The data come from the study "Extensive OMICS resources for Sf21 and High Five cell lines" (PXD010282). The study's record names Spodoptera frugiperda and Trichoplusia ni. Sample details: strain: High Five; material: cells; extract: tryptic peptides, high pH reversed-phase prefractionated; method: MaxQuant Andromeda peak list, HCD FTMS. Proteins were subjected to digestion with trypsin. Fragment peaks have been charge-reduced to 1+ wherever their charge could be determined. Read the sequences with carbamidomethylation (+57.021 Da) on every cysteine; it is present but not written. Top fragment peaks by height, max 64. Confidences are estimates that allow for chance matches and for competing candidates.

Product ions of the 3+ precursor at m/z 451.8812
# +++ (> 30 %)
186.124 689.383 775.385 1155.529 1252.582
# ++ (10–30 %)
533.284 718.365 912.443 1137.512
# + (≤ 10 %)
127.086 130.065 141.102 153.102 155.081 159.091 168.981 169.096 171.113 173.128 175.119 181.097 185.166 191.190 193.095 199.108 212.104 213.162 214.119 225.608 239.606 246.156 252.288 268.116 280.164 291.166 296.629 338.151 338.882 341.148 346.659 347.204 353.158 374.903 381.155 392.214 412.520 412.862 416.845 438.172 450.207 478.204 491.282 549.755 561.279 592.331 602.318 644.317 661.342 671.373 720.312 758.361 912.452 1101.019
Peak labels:
- 1252.582: y12
- 1155.529: y11
- 775.385: y7
- 912.443: y8
- 533.284: y4
- 718.365: y6
- 1137.512: y11-18
- 171.113: a2
- 347.204: y3
- 175.119: y1
- 127.086: internal-PG-28
- 549.755: y10(2+)
- 199.108: b2
- 159.091: W immonium
- 381.155: internal-GGEH
- 758.361: y7-17
- 478.204: internal-PGGEH
- 341.148: internal-PGGE
- 661.342: y5
- 246.156: y2
- 155.081: internal-PG
- 181.097: b2-18
- 644.317: y5-17
- 212.104: internal-PGG
ID: TPGGEHGGQWTAR (99%)
Mods: none
Theoretical neutral mass: 1352.6222 Da
Bond coverage: 11 of 12
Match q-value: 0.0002
Protein: Mannosyl-oligosaccharide glucosidase (LOC113492303, A0A7E5VB83)
Residues: 165-177
Stretches of unproven order: G4-E5